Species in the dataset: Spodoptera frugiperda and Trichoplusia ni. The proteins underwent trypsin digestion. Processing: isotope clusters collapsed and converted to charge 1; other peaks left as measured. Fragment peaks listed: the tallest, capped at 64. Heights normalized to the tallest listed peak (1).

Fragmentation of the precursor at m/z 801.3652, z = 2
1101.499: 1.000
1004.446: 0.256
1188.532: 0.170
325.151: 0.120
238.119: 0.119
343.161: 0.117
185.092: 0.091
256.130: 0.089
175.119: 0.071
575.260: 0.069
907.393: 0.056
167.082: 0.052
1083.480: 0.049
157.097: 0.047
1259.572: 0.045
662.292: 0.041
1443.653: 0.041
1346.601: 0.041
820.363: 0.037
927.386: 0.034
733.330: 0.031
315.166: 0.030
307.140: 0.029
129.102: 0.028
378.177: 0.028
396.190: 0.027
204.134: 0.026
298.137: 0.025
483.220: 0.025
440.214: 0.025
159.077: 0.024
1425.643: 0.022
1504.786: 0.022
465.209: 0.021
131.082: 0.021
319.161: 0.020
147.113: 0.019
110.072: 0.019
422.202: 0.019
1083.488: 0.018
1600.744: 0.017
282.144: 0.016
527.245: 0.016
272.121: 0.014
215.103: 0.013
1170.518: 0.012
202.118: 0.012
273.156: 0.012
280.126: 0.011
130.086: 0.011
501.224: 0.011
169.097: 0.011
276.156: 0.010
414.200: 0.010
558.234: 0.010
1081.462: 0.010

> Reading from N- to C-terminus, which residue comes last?
Arginine, i.e. R.

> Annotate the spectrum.
131.08 a2 | 157.10 PS-CO internal | 159.08 b2 | 167.08 PS-H2O internal | 169.10 AP internal | 175.12 y1 | 185.09 PS internal | 238.12 b3-H2O | 256.13 b3 | 282.14 SPP internal | 315.17 a4 | 325.15 b4-H2O | 343.16 b4 | 396.19 b5-H2O | 414.20 b5 | 440.21 PSASP internal | 483.22 b6-H2O | 527.25 PPSSAS internal | 558.23 y5-NH3 | 575.26 y5 | 662.29 y6 | 733.33 y7 | 820.36 y8 | 907.39 y9 | 1004.45 y10 | 1083.49 y11-H2O | 1101.50 y11 | 1170.52 y12-H2O | 1188.53 y12 | 1259.57 y13 | 1346.60 y14 | 1425.64 y15-H2O | 1443.65 y15

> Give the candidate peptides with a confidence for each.
1. SAPSASPPSSASPGMDR: 99%

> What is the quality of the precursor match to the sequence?
m/z (calc) = 801.3648; error = +0.4 ppm.

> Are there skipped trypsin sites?
No, none.

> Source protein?
Ataxin-2-like protein isoform X1 (LOC118275231, A0A9R0EVJ8, Spodoptera frugiperda), residues 526 to 542; it is shared, with other genes numbering 1.

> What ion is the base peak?
m/z 1101.499 represents y11, namely the last 11 residues (PPSSASPGMDR), charge 1+.